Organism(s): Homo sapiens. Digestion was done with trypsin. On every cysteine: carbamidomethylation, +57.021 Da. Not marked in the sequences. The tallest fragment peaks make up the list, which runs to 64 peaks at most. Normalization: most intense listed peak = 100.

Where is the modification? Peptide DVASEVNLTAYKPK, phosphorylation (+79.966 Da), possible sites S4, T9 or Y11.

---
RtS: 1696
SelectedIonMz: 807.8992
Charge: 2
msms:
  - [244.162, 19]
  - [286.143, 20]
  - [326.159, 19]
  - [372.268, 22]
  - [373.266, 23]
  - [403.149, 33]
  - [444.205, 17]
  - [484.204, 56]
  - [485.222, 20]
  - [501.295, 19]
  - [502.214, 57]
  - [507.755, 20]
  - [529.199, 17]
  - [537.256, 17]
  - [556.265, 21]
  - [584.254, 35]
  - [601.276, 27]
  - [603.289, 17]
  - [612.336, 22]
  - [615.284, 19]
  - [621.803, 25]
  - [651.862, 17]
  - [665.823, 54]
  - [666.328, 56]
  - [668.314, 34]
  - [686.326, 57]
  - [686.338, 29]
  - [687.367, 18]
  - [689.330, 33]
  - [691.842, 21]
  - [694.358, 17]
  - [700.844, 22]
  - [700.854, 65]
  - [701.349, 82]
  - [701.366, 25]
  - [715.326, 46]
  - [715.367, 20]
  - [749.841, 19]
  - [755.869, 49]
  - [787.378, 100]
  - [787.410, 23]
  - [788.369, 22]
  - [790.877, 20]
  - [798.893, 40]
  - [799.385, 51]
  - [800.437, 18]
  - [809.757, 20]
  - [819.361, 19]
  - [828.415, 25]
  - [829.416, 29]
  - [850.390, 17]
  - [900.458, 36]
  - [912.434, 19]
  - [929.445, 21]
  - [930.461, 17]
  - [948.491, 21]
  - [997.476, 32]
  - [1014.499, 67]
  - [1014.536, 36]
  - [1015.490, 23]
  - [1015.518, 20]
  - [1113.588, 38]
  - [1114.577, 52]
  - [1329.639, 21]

Position of the modification: Y11. Written out: DVASEVNLTAY[+79.9663]KPK. Ion evidence (y4 at 615.284 and b9 at 929.445) fits Y11, not T9. b5 at 502.214, y6 at 787.378 and y8 at 1014.499 can be explained by Y11 but not by S4.

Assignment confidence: very likely, 90%
Annotation: y2 244.162, b3 286.143, y3 372.268, b5-H2O 484.204, b5 502.214, y8²⁺ 507.755, b6 601.276, y4 615.284, y10²⁺ 621.803, y5 686.326, y12-H2O²⁺ 691.842, y12²⁺ 700.844, b7 715.326, y6 787.378, p-H2O²⁺ 798.893, p-NH3²⁺ 799.385, b8 828.415, y7 900.458, b9-NH3 912.434, b9 929.445, y8-NH3 997.476, y8 1014.499, y9 1113.588, y11 1329.639